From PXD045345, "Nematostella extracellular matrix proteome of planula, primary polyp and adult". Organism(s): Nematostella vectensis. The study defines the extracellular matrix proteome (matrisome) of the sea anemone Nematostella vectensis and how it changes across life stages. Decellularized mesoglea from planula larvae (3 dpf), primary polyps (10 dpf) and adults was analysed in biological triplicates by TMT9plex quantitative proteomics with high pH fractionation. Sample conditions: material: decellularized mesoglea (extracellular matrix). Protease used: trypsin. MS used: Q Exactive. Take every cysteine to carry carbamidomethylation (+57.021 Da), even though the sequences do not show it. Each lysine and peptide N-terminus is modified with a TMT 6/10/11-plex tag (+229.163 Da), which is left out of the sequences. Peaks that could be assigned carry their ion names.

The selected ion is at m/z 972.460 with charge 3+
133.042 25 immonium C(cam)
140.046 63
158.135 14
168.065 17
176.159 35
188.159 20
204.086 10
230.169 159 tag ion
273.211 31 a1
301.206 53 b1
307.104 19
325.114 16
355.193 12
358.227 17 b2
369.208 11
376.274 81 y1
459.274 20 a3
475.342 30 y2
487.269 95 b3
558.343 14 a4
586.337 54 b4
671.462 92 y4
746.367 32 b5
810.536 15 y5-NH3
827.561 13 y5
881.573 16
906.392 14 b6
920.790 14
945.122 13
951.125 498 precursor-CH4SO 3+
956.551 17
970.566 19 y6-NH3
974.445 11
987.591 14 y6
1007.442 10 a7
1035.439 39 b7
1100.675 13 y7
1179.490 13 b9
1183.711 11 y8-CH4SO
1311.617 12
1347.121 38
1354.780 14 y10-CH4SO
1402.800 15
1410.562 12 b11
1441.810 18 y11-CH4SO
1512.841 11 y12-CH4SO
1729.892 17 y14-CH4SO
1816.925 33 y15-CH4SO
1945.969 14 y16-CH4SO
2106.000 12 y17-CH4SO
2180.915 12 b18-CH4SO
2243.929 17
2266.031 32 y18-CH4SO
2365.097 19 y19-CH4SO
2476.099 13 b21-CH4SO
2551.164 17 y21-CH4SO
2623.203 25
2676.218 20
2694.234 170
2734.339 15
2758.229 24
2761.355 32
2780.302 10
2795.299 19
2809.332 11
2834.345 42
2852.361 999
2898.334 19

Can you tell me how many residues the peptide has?
Residues: 22.

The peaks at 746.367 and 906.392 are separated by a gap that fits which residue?
The two peaks differ by 160.025; this matches cysteine (C) with carbamidomethylation, residue mass 160.031.

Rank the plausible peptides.
1. AGEVCCESGCASGNM[+15.9949]ICRPVVK (prob. 99%)

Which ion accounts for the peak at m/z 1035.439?
The peak at m/z 1035.439 comes from b7, that is, the first 7 residues (AGEVCCE), charge 1+.

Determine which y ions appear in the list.
y1, y2, y4, y5, y6 and y7.